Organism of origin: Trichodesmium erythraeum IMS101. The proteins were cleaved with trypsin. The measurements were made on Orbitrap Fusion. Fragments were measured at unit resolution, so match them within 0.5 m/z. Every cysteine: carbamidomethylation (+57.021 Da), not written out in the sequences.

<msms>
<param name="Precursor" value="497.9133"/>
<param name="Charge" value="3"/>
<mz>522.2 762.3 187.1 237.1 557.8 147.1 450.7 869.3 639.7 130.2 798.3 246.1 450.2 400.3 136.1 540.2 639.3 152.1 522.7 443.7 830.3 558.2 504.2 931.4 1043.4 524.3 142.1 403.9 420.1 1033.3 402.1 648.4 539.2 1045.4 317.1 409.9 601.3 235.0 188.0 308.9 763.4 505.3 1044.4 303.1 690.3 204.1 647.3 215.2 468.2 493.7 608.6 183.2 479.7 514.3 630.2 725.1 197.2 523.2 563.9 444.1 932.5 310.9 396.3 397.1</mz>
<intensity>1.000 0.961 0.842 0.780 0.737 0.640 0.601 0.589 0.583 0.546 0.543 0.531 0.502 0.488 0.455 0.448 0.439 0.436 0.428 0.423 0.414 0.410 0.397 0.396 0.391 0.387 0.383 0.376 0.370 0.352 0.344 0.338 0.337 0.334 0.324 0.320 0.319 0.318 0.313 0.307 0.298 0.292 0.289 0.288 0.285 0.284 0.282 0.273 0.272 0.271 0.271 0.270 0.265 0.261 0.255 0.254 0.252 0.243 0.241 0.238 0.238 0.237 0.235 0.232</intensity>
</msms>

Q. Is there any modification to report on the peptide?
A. No, none to report.

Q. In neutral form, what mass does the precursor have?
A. The m/z less the proton mass (1.00728), all multiplied by 3, is 1490.718 Da.

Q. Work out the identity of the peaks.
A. y1 +K at 147.1 | y2 +V at 246.1 | y3 +A at 317.1 | y7 at 647.3 | y8 +D at 762.3 | y9^2 +H at 450.7 | y10^2 +S at 493.7 | y11 +G at 1043.4 | y11^2 at 522.2 | y12^2 +A at 557.8 | y13^2 +Y at 639.7 | y14^2 +T at 690.3 | b2 +LT at 215.2 | b2-H2O at 197.2 | a2 at 187.1 | y13-H2O^2 or y7-NH3 at 630.2 | Y immonium at 136.1 | y8 M+1 at 763.4

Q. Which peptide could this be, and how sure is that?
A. LTYAGSHDAAGMAVK
Estimated confidence: almost certain, 99%

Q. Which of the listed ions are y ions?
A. y1, y2, y3, y7, y8, y9, y10, y11, y12, y13 and y14.

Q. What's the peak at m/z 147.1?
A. The peak at m/z 147.1 comes from y1, that is, the last residue (K), charge 1+.

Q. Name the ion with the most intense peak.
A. The peak at m/z 522.2 belongs to y11^2, i.e. the last 11 residues (GSHDAAGMAVK), charge 2+.

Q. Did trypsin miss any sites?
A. Missed sites: 0.